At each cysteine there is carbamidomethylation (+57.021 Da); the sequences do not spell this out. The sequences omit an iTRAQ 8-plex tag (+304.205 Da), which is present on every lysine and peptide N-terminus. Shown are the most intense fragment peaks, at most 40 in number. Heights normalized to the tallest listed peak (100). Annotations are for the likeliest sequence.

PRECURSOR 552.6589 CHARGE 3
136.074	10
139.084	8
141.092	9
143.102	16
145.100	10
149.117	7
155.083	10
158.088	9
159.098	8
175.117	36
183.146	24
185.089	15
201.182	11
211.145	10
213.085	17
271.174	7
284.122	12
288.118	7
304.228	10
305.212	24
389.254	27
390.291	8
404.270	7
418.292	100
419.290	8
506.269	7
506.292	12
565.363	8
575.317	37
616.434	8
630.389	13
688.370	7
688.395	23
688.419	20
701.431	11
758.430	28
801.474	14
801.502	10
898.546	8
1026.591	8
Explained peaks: 175.12: y1 | 183.15: int. PI-CO | 185.09: int. PD-CO | 211.15: int. PI | 213.09: int. PD | 271.17: y2-NH3 | 284.12: int. PDA | 288.12: int. ADT | 305.21: intact tag | 389.25: y3 | 418.29: b1 | 575.32: y5 | 688.40: y6 | 758.43: b5 | 801.47: y7 | 898.55: y8 | 1026.59: y10
Peptide call: IPDAGPILADTLR
How sure: almost certain, 99%
Precursor error: -0.7 ppm; Explained intensity: 64%; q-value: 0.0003; Taxon: Felis catus

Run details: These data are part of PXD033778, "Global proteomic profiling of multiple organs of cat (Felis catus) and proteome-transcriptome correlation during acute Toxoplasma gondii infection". Organism(s): Felis catus. Sample conditions: time: 7 days post-infection. Enzyme: trypsin. Spectrometer: TripleTOF 5600.